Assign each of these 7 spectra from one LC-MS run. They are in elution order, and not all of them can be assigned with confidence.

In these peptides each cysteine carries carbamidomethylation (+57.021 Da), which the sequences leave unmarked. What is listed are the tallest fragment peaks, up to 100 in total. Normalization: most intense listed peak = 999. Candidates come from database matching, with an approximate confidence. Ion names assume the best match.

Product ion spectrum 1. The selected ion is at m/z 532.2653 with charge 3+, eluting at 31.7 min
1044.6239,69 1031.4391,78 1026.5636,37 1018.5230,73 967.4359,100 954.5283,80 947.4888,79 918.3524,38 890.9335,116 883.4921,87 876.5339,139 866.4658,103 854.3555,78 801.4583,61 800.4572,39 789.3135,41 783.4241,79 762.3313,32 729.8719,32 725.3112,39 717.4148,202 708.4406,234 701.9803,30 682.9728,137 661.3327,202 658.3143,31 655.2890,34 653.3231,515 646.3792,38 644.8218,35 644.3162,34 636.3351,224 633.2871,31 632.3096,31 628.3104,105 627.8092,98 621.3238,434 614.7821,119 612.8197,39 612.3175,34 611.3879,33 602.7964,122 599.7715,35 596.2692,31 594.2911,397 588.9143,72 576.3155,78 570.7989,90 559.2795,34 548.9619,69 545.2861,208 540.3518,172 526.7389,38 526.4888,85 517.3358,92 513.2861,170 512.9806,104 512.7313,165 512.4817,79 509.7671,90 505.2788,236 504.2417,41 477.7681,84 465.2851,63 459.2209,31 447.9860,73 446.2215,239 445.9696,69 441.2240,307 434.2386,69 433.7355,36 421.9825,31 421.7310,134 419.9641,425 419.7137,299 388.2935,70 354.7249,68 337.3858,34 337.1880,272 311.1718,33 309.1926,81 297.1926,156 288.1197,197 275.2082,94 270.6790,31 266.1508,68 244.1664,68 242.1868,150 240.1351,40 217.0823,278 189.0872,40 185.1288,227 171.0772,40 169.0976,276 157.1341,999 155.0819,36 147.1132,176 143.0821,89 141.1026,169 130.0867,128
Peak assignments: none
Peptide: not identified
Neutral mass: 1593.774 Da

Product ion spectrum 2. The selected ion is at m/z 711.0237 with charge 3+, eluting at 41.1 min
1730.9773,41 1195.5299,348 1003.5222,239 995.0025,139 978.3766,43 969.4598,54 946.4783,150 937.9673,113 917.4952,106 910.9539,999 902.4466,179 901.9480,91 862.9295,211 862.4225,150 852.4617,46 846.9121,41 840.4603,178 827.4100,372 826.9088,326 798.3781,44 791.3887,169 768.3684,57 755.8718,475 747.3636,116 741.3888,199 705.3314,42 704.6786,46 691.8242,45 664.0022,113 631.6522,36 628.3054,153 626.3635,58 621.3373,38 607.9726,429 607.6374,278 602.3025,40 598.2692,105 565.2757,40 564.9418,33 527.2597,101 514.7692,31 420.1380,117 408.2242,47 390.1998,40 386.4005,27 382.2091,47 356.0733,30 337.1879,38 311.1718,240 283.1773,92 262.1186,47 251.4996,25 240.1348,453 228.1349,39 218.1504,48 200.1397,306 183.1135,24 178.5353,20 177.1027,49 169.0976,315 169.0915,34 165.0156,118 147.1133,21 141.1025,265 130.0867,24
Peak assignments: none
Peptide: none found
Neutral mass: 2130.049 Da

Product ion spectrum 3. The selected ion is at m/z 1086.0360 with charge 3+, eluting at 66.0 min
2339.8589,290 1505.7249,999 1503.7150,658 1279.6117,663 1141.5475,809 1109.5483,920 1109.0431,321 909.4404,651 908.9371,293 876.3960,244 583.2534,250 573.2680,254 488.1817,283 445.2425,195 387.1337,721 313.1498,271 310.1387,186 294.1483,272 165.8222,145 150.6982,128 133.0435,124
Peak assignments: none
Peptide: no peptide assigned
Neutral mass: 3255.086 Da

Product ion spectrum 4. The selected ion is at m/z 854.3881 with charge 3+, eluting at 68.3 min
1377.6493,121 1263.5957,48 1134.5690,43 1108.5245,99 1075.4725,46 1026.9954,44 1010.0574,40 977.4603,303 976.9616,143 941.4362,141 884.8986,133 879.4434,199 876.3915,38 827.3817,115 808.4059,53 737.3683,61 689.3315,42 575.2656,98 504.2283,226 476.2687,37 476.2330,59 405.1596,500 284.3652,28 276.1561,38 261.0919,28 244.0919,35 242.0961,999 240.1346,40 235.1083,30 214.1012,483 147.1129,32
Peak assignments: none
Peptide: no confident match
Neutral mass: 2560.142 Da

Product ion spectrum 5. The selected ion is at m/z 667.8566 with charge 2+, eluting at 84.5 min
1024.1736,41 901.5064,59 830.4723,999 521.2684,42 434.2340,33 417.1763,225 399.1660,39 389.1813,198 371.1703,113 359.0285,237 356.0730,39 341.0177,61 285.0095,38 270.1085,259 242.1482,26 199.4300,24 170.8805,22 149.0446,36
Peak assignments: none
Peptide: not identified
Neutral mass: 1333.699 Da

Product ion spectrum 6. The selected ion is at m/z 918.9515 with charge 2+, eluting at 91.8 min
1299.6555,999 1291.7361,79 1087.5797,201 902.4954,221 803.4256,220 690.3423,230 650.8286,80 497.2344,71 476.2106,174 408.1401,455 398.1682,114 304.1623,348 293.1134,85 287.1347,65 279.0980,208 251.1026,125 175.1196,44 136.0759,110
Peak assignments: none
Peptide: unidentified
Neutral mass: 1835.888 Da

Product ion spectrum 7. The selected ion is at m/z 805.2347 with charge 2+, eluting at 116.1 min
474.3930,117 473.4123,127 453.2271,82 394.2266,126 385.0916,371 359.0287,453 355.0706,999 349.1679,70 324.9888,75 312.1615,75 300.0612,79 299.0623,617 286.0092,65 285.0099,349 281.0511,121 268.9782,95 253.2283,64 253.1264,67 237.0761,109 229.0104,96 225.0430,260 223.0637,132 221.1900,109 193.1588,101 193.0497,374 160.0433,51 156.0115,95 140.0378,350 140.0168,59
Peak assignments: none
Peptide: no reliable match
Neutral mass: 1608.455 Da

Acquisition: The sample was obtained from Mus musculus. The sample: material: soleus muscle fiber sarcoplasm, laser-microdissected; extract: tryptic digest. Enzyme: trypsin. The instrument was Q Exactive.